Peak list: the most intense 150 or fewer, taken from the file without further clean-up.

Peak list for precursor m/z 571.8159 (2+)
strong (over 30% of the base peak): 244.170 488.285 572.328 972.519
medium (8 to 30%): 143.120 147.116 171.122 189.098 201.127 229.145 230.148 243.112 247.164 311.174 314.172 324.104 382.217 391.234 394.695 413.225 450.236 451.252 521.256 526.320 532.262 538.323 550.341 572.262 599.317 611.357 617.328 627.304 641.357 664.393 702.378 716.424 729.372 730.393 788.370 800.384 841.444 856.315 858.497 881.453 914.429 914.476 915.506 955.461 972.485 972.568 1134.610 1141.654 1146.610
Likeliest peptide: VAGGQLEPFPK (very high)
Mods: none | Elemental formula: C53H83N13O15 | Monoisotopic mass: 1141.6132 Da | Mass error: +3.6 ppm | Intensity explained: 43% | Bonds covered: 9 of 10
Fragment annotation: a2 = 143.12, y1 = 147.12, int. GGQ = 243.11, y2 = 244.17, y3 = 391.23, b5 = 413.23, y4 = 488.29, b6 = 526.32, y5-H2O = 599.32, y5 = 617.33, y6 = 730.39, y7-NH3 = 841.44, y7 = 858.50, b9-H2O = 881.45, y8 = 915.51, y9-NH3 = 955.46, y9 = 972.52

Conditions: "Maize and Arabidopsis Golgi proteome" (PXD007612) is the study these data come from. Organisms in this study: Arabidopsis thaliana and Zea mays. The proteins were cleaved with trypsin. The mass spectrometer used for acquisition was TripleTOF 5600.